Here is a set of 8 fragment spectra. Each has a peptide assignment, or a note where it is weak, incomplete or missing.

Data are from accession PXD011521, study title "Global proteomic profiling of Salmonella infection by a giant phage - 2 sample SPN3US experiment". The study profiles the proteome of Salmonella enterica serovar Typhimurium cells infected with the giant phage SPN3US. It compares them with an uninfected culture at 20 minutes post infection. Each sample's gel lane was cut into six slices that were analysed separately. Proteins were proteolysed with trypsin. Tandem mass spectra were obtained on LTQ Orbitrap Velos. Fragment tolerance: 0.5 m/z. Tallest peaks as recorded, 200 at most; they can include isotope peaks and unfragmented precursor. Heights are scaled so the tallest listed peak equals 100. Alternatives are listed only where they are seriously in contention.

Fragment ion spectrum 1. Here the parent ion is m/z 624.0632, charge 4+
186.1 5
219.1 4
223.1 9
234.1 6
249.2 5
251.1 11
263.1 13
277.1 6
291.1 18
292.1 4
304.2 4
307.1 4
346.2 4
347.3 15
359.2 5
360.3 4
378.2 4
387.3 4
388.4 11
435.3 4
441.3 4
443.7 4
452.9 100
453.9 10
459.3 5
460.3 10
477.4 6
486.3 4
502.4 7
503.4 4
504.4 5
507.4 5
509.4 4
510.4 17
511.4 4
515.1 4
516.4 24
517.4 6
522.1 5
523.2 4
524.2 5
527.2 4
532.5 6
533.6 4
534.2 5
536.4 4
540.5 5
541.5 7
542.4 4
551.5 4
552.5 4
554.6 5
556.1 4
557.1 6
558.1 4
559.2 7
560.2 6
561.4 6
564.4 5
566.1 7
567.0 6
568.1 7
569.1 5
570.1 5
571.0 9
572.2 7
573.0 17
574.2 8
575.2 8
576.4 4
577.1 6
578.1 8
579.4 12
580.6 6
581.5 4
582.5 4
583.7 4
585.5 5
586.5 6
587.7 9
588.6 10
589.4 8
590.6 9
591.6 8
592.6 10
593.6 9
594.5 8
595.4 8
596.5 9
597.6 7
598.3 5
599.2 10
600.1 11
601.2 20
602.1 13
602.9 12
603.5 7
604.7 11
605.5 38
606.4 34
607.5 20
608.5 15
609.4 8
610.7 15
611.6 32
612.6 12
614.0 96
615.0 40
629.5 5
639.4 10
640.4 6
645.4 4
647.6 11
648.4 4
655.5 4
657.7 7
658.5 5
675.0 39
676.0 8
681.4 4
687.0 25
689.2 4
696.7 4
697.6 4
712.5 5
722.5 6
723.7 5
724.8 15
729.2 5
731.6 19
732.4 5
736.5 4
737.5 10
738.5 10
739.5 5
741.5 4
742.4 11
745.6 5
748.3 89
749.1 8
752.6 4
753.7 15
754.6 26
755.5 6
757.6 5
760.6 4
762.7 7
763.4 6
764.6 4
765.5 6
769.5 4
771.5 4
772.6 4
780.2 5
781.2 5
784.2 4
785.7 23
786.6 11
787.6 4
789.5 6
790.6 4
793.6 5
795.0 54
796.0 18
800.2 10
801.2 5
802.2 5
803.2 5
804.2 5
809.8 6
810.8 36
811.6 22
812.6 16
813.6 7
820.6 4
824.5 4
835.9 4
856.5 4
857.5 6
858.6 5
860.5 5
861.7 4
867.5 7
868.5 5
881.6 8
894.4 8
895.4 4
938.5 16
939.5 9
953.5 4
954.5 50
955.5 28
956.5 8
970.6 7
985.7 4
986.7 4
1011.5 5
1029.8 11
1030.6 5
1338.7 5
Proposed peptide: HIALSGGEEHIITDDERPFISR at M+1
Match confidence: 0.90
Peak labels: 452.9 -> y7^2; 748.3 -> y20^3; 795.0 -> b15^2; 675.0 -> y11^2; 687.0 -> y18^3; 516.4 -> b10^2; 731.6 -> y12^2; 510.4 -> y8^2; 573.0 -> b11^2; 579.4 -> b6; 251.1 -> b2; 1029.8 -> y18^2; 388.4 -> y6^2; 737.5 -> b14^2; 800.2 -> y13^2; 223.1 -> a2; 894.4 -> b9; 765.5 -> b8; 435.3 -> b4; 895.4 -> b9 iso1

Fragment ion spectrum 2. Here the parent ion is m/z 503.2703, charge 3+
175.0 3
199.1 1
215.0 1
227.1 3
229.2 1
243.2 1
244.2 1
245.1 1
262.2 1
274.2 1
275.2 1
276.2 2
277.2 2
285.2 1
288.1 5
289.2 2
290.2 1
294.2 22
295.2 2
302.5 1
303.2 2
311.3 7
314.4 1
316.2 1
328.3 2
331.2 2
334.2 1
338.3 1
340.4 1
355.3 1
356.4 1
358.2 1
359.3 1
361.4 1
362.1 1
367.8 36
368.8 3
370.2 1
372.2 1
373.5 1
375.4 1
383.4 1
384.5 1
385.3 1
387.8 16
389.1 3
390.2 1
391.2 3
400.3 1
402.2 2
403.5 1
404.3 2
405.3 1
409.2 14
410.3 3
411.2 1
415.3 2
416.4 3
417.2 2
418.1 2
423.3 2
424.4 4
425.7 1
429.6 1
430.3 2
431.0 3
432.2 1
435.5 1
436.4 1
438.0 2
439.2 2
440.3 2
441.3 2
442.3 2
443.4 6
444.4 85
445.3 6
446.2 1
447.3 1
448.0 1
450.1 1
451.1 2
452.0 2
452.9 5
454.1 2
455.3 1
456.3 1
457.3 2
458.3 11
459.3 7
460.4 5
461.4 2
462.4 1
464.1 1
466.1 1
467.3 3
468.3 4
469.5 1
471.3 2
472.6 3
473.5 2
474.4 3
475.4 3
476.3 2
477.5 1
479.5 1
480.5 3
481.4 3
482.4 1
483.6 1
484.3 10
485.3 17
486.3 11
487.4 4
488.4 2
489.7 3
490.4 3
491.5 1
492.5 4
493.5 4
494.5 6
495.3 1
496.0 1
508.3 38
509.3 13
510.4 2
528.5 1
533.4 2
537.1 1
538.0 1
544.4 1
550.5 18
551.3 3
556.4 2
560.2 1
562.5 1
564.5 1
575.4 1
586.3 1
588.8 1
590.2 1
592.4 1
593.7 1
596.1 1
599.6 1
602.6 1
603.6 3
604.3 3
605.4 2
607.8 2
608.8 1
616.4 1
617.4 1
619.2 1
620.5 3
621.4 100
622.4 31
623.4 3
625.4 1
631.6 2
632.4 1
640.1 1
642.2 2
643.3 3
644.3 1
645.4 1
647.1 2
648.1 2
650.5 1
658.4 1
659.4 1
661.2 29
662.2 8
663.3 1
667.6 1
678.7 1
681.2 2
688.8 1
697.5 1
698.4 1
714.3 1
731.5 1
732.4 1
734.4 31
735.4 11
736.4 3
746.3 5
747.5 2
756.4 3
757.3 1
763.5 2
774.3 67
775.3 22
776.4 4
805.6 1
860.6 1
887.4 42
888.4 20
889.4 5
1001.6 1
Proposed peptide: [+42.0106]-LFDDAGLILVDFK
Match confidence: 0.90
Peak labels: 621.4 -> y5; 444.4 -> b8^2; 774.3 -> b7; 887.4 -> b8; 508.3 -> y4; 367.8 -> y6^2; 622.4 -> y5 iso1; 734.4 -> y6; 661.2 -> b6; 775.3 -> b7 iso1; 294.2 -> y2; 888.4 -> b8 iso1; 550.5 -> b10^2; 387.8 -> b7^2; 409.2 -> y3; 509.3 -> y4 iso1; 735.4 -> y6 iso1; 662.2 -> b6 iso1; 452.9 -> y8^2; 424.4 -> y7^2; 410.3 -> y3 iso1; 276.2 -> y2-18; 303.2 -> b2

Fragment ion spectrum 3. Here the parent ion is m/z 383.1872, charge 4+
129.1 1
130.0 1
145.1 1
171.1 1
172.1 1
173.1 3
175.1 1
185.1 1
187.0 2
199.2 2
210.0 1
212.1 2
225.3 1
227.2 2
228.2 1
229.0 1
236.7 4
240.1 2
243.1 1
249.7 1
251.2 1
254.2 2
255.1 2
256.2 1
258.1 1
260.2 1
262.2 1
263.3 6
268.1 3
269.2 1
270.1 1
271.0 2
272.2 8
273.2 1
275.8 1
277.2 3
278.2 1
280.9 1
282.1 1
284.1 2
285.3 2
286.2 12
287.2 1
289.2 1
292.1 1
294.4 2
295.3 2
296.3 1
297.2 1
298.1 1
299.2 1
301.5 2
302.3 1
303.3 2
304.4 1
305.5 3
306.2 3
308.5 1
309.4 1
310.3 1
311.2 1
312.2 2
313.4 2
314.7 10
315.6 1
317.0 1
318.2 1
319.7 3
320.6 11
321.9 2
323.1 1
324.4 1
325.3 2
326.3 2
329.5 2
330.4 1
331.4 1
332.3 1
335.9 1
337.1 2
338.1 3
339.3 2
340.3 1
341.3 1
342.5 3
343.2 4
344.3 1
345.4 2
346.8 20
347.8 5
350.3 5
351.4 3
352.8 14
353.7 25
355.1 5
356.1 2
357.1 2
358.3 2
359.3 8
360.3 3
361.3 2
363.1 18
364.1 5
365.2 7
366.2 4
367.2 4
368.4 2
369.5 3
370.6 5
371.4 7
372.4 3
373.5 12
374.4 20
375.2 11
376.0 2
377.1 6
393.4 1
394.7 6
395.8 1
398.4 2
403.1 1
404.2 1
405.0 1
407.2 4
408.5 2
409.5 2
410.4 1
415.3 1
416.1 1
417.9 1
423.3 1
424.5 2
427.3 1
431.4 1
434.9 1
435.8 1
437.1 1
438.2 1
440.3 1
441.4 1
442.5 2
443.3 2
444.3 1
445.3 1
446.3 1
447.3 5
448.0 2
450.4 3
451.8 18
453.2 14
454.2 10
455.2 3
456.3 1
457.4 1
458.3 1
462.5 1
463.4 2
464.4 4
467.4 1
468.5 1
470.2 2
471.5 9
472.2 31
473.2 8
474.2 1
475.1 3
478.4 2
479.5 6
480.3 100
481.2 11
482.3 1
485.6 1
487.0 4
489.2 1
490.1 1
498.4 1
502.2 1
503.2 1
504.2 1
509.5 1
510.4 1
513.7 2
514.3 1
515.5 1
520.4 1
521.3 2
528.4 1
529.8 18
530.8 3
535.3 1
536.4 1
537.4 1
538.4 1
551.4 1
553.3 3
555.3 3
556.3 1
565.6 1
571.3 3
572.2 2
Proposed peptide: ATLGEVGNAEHM[+31.9898]LR
Match confidence: 0.85
Peak labels: 480.3 -> y8^2; 472.2 -> b5; 353.7 -> y9^3; 529.8 -> y9^2; 451.8 -> y7^2; 286.2 -> b3; 320.6 -> y8^3; 473.2 -> b5 iso1; 343.2 -> b4; 173.1 -> b2

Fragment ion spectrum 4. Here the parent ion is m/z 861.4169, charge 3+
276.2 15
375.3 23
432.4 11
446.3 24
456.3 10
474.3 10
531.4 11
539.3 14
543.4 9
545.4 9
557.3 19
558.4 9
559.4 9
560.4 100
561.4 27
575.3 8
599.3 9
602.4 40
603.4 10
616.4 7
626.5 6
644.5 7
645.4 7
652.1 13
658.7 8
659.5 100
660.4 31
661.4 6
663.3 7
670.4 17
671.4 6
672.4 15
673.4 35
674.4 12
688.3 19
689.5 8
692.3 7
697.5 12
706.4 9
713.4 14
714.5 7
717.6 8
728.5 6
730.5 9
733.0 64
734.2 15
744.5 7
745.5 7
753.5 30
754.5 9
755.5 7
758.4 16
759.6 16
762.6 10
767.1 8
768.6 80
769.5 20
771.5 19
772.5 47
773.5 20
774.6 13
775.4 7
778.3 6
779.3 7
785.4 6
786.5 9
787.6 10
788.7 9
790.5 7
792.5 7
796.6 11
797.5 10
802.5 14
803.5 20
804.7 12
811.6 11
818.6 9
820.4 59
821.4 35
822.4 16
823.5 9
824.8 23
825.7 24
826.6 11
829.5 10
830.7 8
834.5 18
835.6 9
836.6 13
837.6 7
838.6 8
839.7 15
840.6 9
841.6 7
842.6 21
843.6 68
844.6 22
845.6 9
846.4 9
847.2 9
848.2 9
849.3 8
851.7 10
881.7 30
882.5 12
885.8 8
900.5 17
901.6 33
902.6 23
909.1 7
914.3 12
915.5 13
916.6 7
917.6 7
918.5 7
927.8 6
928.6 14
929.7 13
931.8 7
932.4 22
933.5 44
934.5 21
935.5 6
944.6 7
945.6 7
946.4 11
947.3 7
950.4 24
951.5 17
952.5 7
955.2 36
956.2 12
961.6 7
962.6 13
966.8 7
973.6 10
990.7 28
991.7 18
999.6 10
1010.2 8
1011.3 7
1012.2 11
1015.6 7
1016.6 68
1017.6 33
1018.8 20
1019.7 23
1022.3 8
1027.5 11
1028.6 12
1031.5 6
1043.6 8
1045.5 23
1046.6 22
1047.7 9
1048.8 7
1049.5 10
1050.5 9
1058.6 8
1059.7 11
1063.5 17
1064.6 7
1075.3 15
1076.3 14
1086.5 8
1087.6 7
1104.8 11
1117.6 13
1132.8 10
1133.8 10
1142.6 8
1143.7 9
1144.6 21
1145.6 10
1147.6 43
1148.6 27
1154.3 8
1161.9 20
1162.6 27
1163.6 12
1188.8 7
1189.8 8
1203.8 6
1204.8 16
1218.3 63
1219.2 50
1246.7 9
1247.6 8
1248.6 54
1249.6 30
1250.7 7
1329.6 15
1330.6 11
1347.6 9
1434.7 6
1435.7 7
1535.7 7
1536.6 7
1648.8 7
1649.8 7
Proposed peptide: FPDPAANPYLC[+57.0215]FAALLM[+15.9949]AGLDGIK at M+1
Match confidence: 0.75
Other candidates: FPDPAAN[+0.9840]PYLC[+57.0215]FAALLM[+15.9949]AGLDGIK (prob. 0.10)
Peak labels, taking the likeliest candidate: 768.6 -> b14^2; 733.0 -> b13^2; 1218.3 -> b23^2; 820.4 -> y8; 933.5 -> y9; 602.4 -> y6; 955.2 -> b17^2; 673.4 -> y7; 821.4 -> y8 iso1; 881.7 -> b16^2; 990.7 -> b18^2; 934.5 -> y9 iso1; 1161.9 -> b22^2; 713.4 -> b7; 1117.6 -> y11; 674.4 -> y7 iso1; 697.5 -> b12^2; 432.4 -> y4; 1027.5 -> y19^2; 973.6 -> b9; 603.4 -> y6 iso1; 545.4 -> y5; 1246.7 -> b11; 599.3 -> b6; 1247.6 -> b11 iso1; 1086.5 -> b10; 1648.8 -> b15; 1649.8 -> b15 iso1; 1188.8 -> y12; 1535.7 -> b14; 1536.6 -> b14 iso1; 1087.6 -> b10 iso1; 714.5 -> b7 iso1

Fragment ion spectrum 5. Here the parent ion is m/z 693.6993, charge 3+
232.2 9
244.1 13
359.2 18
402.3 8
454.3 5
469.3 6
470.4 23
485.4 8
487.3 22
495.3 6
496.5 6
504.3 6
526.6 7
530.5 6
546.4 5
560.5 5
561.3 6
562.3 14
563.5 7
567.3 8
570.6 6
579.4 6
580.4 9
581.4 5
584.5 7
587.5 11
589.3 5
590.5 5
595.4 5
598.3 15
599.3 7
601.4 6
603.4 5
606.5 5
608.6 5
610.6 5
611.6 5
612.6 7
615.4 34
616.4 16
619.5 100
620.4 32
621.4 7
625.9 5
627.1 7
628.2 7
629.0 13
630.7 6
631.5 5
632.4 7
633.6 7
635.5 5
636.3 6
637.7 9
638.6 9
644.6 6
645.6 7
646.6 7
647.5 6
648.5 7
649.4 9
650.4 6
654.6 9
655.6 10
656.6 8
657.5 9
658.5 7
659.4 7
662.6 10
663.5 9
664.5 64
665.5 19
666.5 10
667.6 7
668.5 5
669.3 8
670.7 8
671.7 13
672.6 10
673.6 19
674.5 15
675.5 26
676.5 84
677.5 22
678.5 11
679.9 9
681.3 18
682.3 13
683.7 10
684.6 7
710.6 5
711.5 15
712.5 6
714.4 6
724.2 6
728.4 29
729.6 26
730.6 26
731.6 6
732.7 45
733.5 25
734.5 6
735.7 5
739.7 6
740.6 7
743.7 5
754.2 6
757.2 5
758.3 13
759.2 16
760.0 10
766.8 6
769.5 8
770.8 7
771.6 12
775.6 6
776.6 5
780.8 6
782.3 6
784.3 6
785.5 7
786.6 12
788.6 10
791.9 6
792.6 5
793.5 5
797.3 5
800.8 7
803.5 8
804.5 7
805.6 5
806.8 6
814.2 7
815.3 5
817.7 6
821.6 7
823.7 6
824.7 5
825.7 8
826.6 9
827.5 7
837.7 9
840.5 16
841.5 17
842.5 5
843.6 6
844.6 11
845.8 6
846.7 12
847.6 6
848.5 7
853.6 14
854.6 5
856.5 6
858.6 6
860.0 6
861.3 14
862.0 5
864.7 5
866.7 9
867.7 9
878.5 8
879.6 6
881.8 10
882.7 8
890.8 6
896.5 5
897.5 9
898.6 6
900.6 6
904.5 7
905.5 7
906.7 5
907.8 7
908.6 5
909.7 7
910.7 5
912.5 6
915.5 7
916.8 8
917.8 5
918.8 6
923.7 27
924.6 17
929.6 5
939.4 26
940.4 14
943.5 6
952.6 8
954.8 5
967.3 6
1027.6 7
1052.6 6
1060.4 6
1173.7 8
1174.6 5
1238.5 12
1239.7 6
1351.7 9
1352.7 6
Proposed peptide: [+26.0157]-IADQISDAVLDAILQQDPK
Match confidence: 0.80
Peak labels: 676.5 -> b13^2; 732.7 -> b14^2; 615.4 -> y5; 728.4 -> y6; 470.4 -> b9^2; 487.3 -> y4; 359.2 -> y3; 841.5 -> y7; 840.5 -> b8; 616.4 -> y5 iso1; 598.3 -> y5-17; 861.3 -> b16^2; 244.1 -> y2 or y4^2; 1351.7 -> b13; 769.5 -> b7; 567.3 -> b5; 1027.6 -> y9; 599.3 -> y5-17 iso1; 1352.7 -> b13 iso1; 912.5 -> y8; 1052.6 -> b10; 842.5 -> y7 iso1; 454.3 -> b4

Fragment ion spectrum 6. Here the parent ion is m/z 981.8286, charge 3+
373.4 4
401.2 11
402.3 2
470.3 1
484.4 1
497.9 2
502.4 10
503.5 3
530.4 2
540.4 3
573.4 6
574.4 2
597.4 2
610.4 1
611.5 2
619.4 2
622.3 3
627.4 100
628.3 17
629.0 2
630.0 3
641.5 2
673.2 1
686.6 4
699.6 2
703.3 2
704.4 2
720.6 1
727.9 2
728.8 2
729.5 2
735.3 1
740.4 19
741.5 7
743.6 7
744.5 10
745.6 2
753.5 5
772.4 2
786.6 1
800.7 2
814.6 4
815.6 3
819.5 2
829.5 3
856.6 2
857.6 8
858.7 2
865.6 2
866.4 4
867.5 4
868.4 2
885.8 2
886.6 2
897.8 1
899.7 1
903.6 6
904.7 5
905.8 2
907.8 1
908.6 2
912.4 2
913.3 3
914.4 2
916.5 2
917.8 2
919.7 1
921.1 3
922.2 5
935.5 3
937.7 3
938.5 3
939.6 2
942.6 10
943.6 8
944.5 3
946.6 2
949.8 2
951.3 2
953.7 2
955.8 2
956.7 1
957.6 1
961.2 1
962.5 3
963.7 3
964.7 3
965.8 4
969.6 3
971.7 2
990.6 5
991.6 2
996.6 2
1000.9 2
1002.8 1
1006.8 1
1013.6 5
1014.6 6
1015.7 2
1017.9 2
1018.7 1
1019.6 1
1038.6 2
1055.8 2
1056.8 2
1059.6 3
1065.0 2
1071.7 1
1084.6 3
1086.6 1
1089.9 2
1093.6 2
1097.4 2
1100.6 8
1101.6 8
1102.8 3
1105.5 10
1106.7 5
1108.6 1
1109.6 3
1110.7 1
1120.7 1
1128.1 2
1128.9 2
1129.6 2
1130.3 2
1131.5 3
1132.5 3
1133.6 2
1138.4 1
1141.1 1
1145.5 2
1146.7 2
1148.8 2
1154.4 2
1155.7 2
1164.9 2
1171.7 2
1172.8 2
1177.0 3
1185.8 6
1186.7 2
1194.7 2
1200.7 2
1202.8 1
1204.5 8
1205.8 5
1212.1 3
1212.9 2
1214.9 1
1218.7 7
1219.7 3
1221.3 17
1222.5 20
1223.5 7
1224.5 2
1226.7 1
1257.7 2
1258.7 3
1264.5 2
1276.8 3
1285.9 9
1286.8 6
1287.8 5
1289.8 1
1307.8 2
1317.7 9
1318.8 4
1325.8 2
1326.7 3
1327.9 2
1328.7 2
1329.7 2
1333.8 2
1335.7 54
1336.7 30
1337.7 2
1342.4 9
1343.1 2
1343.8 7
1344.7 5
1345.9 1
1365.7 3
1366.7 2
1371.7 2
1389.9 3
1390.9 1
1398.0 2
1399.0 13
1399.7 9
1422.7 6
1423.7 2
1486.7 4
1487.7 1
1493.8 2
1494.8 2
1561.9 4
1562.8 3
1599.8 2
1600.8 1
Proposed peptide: DLHC[+57.0215]FKQ[+0.9840]QADVIISNRMAAELLDVR
Match confidence: 0.20
Other candidates: DLHC[+57.0215]FKQQ[+0.9840]ADVIISNRMAAELLDVR (prob. 0.20)
Peak labels, taking the likeliest candidate: 1335.7 -> b23^2; 401.2 -> b6^2; 744.5 -> y6; 502.4 -> y4; 1100.6 -> b19^2; 1343.8 -> b11; 1344.7 -> b11 iso1; 503.5 -> y4 iso1; 745.6 -> y6 iso1

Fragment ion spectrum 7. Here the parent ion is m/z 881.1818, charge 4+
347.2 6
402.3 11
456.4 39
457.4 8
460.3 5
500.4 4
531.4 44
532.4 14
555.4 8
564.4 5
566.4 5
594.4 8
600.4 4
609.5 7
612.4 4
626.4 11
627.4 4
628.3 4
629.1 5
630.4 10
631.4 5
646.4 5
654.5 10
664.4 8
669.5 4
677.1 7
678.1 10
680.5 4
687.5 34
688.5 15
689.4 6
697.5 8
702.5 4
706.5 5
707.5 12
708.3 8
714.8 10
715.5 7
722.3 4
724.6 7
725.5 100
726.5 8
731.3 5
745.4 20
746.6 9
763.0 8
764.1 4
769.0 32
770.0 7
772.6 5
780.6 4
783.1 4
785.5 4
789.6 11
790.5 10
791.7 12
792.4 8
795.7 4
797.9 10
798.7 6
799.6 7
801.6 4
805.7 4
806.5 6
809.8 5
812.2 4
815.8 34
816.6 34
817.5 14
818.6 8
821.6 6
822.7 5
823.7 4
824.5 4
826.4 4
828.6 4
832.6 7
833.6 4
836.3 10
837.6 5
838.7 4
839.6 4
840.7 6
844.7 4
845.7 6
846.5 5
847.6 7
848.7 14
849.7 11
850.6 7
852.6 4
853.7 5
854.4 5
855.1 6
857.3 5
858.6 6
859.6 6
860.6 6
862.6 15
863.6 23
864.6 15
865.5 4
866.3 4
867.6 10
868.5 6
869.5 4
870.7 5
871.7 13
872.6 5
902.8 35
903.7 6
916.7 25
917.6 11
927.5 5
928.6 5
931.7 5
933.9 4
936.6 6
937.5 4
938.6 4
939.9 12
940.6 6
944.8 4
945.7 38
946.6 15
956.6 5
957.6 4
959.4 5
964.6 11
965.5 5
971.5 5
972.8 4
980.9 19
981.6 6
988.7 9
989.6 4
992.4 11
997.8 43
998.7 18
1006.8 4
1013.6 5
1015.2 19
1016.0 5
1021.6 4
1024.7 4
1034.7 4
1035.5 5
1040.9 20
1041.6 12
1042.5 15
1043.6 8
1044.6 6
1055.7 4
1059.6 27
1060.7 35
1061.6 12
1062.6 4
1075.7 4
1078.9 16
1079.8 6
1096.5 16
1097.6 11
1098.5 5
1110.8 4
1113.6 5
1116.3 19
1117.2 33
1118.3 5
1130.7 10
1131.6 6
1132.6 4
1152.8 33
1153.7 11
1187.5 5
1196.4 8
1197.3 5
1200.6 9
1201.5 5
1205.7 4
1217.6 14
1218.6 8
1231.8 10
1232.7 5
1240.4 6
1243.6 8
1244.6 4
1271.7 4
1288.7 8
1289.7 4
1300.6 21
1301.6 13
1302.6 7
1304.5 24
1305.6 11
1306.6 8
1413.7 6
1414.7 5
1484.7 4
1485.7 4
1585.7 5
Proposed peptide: ARPEQNFLGIEVHSPGVGAC[+57.0215]LASANEEGVENLR at M+1
Match confidence: 0.75
Other candidates: ARPEQN[+0.9840]FLGIEVHSPGVGAC[+57.0215]LASANEEGVENLR (prob. 0.05); ARPEQ[+0.9840]NFLGIEVHSPGVGAC[+57.0215]LASANEEGVENLR (prob. 0.05)
Peak labels, taking the likeliest candidate: 531.4 -> y4; 997.8 -> b29^3; 902.8 -> b26^3; 1060.7 -> b20^2; 687.5 -> y6; 1117.2 -> b21^2; 1152.8 -> b22^2; 769.0 -> b22^3; 1059.6 -> y9; 916.7 -> b17^2; 745.4 -> b21^3; 980.9 -> b19^2 or y28^3; 1078.9 -> b31^3; 688.5 -> y6 iso1; 1042.5 -> y9-17; 532.4 -> y4 iso1; 1217.6 -> y11; 402.3 -> y3; 1231.8 -> b24^2; 630.4 -> y5; 678.1 -> b12^2; 1130.7 -> y10; 1200.6 -> y11-17; 1218.6 -> y11 iso1; 1288.7 -> y12; 1043.6 -> y9-17 iso1; 1131.6 -> y10 iso1; 631.4 -> y5 iso1; 956.6 -> b8; 1013.6 -> b9; 1201.5 -> y11-17 iso1; 1289.7 -> y12 iso1; 612.4 -> y5-18; 957.6 -> b8 iso1

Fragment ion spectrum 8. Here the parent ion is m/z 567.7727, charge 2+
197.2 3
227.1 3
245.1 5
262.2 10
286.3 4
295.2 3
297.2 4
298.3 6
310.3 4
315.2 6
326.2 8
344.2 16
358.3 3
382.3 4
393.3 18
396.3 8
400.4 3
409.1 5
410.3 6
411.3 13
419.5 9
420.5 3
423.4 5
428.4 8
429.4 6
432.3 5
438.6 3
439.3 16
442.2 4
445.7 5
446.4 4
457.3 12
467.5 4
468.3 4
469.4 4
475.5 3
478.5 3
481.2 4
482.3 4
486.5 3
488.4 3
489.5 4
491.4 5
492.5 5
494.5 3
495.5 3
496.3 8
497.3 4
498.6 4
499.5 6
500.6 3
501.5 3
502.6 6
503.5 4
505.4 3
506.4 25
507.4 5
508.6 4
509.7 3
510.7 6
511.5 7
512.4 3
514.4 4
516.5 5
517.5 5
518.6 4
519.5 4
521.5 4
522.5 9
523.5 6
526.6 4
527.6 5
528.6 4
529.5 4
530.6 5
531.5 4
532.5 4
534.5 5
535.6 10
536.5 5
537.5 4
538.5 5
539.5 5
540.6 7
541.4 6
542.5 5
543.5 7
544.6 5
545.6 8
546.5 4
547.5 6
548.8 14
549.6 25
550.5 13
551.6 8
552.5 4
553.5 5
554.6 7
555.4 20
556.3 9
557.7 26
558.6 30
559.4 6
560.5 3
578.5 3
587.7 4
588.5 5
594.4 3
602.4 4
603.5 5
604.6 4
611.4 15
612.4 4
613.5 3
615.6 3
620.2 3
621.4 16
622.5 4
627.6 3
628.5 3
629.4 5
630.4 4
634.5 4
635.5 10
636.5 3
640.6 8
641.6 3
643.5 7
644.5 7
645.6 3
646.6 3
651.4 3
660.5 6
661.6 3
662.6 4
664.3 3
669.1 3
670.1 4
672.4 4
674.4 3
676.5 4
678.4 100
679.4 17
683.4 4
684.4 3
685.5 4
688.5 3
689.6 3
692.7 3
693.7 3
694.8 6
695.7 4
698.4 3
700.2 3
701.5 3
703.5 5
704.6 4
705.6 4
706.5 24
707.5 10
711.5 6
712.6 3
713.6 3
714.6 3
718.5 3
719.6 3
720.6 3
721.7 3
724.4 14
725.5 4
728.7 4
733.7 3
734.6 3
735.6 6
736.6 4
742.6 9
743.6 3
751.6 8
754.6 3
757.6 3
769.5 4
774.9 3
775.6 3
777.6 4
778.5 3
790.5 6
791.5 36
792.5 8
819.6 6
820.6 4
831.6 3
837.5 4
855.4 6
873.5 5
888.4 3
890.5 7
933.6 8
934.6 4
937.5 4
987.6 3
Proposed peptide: Q[+0.9840]DVLGDLMSR
Match confidence: 0.99
Peak labels: 678.4 -> y6; 791.5 -> y7; 506.4 -> y4; 393.3 -> y3; 679.4 -> y6 iso1; 621.4 -> y5; 344.2 -> b3; 439.3 -> b4-18; 611.4 -> b6-18; 724.4 -> b7-18; 457.3 -> b4; 262.2 -> y2; 742.6 -> b7; 326.2 -> b3-18; 792.5 -> y7 iso1; 496.3 -> b5-18; 890.5 -> y8; 507.4 -> y4 iso1; 622.5 -> y5 iso1; 227.1 -> b2-18; 743.6 -> b7 iso1